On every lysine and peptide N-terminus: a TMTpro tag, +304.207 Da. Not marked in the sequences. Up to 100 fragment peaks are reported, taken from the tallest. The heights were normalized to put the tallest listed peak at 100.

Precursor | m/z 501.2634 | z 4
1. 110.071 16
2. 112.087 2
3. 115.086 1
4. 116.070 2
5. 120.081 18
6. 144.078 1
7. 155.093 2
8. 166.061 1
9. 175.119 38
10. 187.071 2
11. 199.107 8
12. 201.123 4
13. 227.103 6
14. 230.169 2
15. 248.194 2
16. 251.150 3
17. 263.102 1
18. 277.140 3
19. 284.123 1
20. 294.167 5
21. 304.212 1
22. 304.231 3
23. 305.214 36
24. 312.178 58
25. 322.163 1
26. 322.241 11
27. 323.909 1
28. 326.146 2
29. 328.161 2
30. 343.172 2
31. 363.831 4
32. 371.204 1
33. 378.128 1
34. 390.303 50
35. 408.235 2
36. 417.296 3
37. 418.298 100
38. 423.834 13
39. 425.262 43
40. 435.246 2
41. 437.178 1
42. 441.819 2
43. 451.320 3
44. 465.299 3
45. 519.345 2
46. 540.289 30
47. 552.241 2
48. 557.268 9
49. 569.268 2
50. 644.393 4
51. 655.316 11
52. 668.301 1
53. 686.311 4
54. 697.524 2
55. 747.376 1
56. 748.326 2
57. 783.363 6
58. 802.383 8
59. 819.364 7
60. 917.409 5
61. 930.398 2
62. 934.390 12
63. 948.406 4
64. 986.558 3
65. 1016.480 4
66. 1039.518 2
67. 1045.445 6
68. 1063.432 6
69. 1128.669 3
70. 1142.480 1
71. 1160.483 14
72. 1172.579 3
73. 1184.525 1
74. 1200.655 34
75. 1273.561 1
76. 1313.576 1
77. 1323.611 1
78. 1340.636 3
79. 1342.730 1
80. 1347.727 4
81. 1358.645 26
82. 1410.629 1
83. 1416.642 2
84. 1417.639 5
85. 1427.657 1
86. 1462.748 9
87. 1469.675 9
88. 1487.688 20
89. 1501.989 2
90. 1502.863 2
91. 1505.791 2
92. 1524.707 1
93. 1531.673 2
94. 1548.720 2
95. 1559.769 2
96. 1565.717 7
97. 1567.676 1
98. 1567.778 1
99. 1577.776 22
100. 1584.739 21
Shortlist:
1. IPEGERVDFDDIHR - firm
Modified residues: only the fixed ones
Chemical formula: C81[13C]7H137N23[15N]2O28
Monoisotopic mass: 2001.0240 Da
Precursor error: +0.2 ppm
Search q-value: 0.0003
Observed mass: 2001.024 Da
Stretches of unproven order: G4-E5
Explained peaks:
110.071 → Imm-H
112.087 → Imm-R-NH3
120.081 → Imm-F
175.119 → y1
187.071 → internal-EG
199.107 → internal-PE-CO
227.103 → internal-PE
251.150 → internal-IH
263.102 → internal-DF
284.123 → internal-PEG
294.167 → y2-H2O
305.214 → cleaved tag
312.178 → y2
328.161 → y5(2+)
343.172 → internal-GER
371.204 → internal-RVD
378.128 → internal-DFD
390.303 → a1
408.235 → y3-NH3
418.298 → b1
425.262 → y3
540.289 → y4
569.268 → internal-PEGER
644.393 → b3
655.316 → y5
802.383 → y6
917.409 → y7
986.558 → b6
1016.480 → y8
1172.579 → y9
1200.655 → b8
1340.636 → y11-H2O
1347.727 → b9
1358.645 → y11
1462.748 → b10
1469.675 → y12-H2O
1487.688 → y12
1559.769 → b11-H2O
1577.776 → b11
1584.739 → y13

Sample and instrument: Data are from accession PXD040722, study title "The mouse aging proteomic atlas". Source organism: Mus musculus. Recorded for this sample: strain: C57BL/6J; genotype: wild type; mixed in run: ages 6, 15, 24 and 30 months. The protein sample was treated with trypsin for digestion. Instrument | Orbitrap Fusion Lumos.